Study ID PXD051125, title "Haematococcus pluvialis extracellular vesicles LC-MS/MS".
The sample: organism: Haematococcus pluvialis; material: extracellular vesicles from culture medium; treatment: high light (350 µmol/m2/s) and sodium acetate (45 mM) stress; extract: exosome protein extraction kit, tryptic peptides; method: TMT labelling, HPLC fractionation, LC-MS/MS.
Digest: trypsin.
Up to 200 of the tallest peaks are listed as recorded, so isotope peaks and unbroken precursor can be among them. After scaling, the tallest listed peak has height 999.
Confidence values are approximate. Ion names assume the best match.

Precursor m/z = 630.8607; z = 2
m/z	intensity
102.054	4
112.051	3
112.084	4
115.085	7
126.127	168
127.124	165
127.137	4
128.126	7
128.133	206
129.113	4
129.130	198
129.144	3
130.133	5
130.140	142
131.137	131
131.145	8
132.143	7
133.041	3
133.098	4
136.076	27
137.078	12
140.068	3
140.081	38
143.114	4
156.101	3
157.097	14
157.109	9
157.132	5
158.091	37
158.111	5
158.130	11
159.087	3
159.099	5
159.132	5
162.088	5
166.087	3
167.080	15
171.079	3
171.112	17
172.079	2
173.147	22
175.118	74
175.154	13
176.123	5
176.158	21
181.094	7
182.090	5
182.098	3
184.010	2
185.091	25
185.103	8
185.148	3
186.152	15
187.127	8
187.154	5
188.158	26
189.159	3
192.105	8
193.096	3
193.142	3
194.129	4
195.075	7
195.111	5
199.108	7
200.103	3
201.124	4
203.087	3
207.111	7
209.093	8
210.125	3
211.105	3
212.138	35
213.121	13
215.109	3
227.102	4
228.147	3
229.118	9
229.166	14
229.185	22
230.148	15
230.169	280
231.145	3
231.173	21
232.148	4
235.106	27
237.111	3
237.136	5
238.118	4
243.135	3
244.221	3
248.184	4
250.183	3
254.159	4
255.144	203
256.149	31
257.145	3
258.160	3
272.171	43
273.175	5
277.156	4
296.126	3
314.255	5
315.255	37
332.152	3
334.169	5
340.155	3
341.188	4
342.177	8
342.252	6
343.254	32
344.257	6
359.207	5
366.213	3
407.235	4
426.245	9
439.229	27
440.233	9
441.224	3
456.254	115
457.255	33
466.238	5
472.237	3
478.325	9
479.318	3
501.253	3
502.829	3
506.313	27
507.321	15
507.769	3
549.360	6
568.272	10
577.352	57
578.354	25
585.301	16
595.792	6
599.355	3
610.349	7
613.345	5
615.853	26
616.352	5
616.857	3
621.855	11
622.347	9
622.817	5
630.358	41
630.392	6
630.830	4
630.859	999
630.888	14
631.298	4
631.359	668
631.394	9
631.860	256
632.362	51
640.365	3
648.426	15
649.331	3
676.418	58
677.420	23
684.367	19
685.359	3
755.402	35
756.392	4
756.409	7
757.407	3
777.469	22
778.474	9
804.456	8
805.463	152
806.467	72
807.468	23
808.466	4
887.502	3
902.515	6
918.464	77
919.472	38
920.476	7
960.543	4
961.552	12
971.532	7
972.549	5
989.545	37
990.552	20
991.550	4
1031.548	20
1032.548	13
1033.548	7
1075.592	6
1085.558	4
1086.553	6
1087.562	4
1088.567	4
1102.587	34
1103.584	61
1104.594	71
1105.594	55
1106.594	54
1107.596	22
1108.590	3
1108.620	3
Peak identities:
- y1 +R, 175.118
- y2 +P, 272.171
- y3 +S, 359.207
- y4 +P, 456.254
- y5 +E, 585.301
- y6 +V, 684.367
- y7 +A, 755.402
- y8 +Y, 918.464
- b1 +[TMT6plex]-L, 343.254
- b2 +Y, 506.313
- b3 +A, 577.352
- b4 +V, 676.418
- b5 +E, 805.463
- b6 +P, 902.515
- b7 +S, 989.545
- y1-H2O, 157.109
- y1-NH3, 158.091
- y2-H2O, 254.159
- y2-NH3, 255.144
- y3-H2O, 341.188
- y3-NH3, 342.177
- y4-NH3, 439.229
- y5-NH3, 568.272
- y6-NH3²⁺, 334.169
- b7-H2O, 971.532
- a1, 315.255
- a2, 478.325
- a3, 549.360
- a4, 648.426
- a5, 777.469
- a7, 961.552
- precursor-H2O²⁺, 621.855
- precursor-NH3²⁺, 622.347
- precursor²⁺, 630.859
- internal PS-CO, 157.097
- internal PS-H2O, 167.080
- internal AV, 171.112
- internal PS, 185.091
- internal EP-CO, 199.108
- internal VE-CO, 201.124
- internal YA-CO, 207.111
- internal EP-H2O, 209.093
- internal VE-H2O, 211.105
- internal EP, 227.102
- internal VE, 229.118
- internal YA, 235.106
- E immonium, 102.054
- R immonium, 129.113
- Y immonium, 136.076
- cleaved tag, 230.169
- reporter, 126.127
- reporter, 127.124
- reporter, 127.137
- reporter, 128.126
- reporter, 128.133
- reporter, 129.130
- reporter, 129.144
- reporter, 130.133
- reporter, 130.140
- reporter, 131.137
- reporter, 131.145
- y1 M+1, 176.123
- cleaved tag M+1, 231.173
- y2-NH3 M+1, 256.149
- y2 M+1, 273.175
- b1 M+1, 344.257
- y4-NH3 M+1, 440.233
- y4 M+1, 457.255
- b2 M+1, 507.321
- b3 M+1, 578.354
- precursor²⁺ M+1, 631.359
- precursor²⁺ M+2, 631.860
- precursor²⁺ M+3, 632.362
- b4 M+1, 677.420
- y7 M+1, 756.409
- y7 M+2, 757.407
- a5 M+1, 778.474
- b5 M+1, 806.467
- b5 M+2, 807.468
- b5 M+3, 808.466
- y8 M+1, 919.472
- y8 M+2, 920.476
- b7 M+1, 990.552
- b7 M+2, 991.550
Interpretation: [TMT6plex]-LYAVEPSPR - almost certain
Modified residues: a TMT 6/10/11-plex tag on the N-terminus
Elemental formula: C55[13C]4H94N13[15N]O16
Monoisotopic mass: 1259.7077 Da
Precursor error: -0.7 ppm
Bonds covered: 8 of 8
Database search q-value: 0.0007